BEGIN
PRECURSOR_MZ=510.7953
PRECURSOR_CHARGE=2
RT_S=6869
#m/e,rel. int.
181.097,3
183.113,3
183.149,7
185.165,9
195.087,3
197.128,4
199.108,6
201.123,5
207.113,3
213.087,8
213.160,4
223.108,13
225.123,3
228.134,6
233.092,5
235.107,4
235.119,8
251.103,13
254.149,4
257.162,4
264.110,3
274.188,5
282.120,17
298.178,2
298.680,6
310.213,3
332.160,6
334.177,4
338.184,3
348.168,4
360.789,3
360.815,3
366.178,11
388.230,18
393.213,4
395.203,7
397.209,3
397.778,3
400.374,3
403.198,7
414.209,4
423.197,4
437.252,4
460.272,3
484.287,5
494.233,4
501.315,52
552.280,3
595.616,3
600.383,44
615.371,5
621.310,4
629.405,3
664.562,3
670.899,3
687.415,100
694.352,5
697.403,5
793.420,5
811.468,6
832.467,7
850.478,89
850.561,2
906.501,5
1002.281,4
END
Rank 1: GIYSVLNVR
Confidence: confident, 99%
Calculated mass: 1019.5764 Da
Error: -0.3 ppm
Bond coverage: 6 of 8
Source protein: N-acetyl-gamma-glutamyl-phosphate reductase (argC, Q8KDE3)
Position in protein: 245-253
Taxon: Chlorobaculum tepidum
Neutral mass: 1019.576 Da
Marked peaks:
ion	m/z
int VL-28	185.165
int VL	213.160
int YS-28	223.108
int LN	228.134
int YS-18	233.092
int YS	251.103
y2-17	257.162
y2	274.188
b3	334.177
y3	388.230
b4-18	403.198
y4-17	484.287
y4	501.315
y5	600.383
y6	687.415
y7-18	832.467
y7	850.478

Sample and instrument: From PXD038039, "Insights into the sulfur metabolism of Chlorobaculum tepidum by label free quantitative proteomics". Sample species: Chlorobaculum tepidum TLS. Protein digestion was performed with trypsin. Method used for fragmentation: HCD.